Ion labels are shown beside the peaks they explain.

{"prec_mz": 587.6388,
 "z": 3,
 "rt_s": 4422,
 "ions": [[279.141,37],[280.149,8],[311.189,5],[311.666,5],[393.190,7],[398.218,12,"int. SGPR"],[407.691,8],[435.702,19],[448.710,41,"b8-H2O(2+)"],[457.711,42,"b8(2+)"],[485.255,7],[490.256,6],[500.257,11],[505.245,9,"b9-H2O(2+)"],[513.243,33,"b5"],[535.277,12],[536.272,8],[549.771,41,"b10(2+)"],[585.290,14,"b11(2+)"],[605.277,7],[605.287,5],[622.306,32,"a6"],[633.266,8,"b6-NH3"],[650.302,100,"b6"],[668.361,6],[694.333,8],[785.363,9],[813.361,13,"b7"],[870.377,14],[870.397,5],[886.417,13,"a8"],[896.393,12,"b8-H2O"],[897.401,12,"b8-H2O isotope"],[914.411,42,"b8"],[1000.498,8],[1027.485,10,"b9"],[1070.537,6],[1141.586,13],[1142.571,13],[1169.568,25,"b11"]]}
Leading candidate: DSGPRHYTIAALLSPY
Reliability: 0.90
Modified residues: none
Chemical formula: C80H121N21O24
Bond coverage: 7 of 15
Peptide ends: one end was not made by the enzyme
Order taken from the database: D1-R5, L12-Y16

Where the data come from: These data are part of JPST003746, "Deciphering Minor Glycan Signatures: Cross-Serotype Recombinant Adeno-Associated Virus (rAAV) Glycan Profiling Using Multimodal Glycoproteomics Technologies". Peptides were generated by digestion with Asp-N. The experiment used timsTOF fleX MALDI-2 as its mass spectrometer.